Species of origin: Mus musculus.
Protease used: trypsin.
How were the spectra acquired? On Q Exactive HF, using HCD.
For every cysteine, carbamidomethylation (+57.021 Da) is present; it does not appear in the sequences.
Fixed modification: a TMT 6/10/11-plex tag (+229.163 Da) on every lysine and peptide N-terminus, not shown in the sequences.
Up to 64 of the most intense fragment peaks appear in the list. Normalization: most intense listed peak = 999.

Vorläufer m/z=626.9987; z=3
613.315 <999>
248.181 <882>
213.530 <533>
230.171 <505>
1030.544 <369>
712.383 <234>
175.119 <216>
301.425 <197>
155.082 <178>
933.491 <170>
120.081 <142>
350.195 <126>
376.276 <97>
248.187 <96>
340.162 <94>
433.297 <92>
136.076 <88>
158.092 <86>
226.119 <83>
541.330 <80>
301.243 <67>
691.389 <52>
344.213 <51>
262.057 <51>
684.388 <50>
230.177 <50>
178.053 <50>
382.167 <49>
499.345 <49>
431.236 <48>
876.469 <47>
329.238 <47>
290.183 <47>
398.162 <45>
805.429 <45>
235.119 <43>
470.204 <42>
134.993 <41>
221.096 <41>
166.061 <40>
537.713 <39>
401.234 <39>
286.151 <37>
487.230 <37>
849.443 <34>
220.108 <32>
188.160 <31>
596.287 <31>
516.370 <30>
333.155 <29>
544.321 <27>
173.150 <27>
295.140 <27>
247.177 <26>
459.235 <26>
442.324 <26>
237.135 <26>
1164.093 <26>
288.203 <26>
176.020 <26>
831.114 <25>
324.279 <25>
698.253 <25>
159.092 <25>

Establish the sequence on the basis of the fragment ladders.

The precursor sits at m/z 626.9987 with charge 3+, so the neutral mass is 1877.974 Da.

y series, C-terminal residue first, counted from water plus a proton (19.018):
y1 175.119: +156.101 = R
y3 431.236: +256.117 = perhaps Q + Q
y4 544.321: +113.085 = L/I
y5 691.389: +147.068 = F
y6 805.429: +114.040 = N
y7 876.469: +71.040 = A
y8 933.491: +57.022 = G
y9 1030.544: +97.053 = P
The gap from the last y ion to the whole peptide (MH+) is 848.44, which corresponds to an unassigned stretch

Stepping through the b ions from the N-terminus, beginning from a proton (1.007):
b1 344.213: +343.206 = N with the terminal +229.16
b2 401.234: +57.021 = G
b4 613.315: +212.081 = a gap that could be D + P
b5 712.383: +99.068 = V
b6 849.443: +137.060 = H

Together the steps give NG[212.081 Da]VHPGANFL[256.117 Da]R, with each open stretch written as its mass. L stands for leucine or isoleucine, which have the same mass.

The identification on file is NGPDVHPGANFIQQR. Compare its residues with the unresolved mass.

PD accounts for the 212.081 gap (calc. 212.080).
QQ accounts for the 256.117 gap (calc. 256.117).
Whole peptide: calculated 1877.970 Da, measured 1877.974.

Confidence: 99%
Peaks accounted for:
y1: 175.119
y3: 431.236
y4: 544.321
y5: 691.389
y6: 805.429
y7: 876.469
y8: 933.491
y9: 1030.544
b1: 344.213
b2: 401.234
b4: 613.315
b5: 712.383
b6: 849.443
y1-NH3: 158.092
y2-NH3: 286.151
b4-NH3: 596.287
a5: 684.388
int. PGA: 226.119
int. ANF: 333.155
int. PGAN: 340.162
int. PGANF: 487.230
F immonium: 120.081
whole tag: 230.171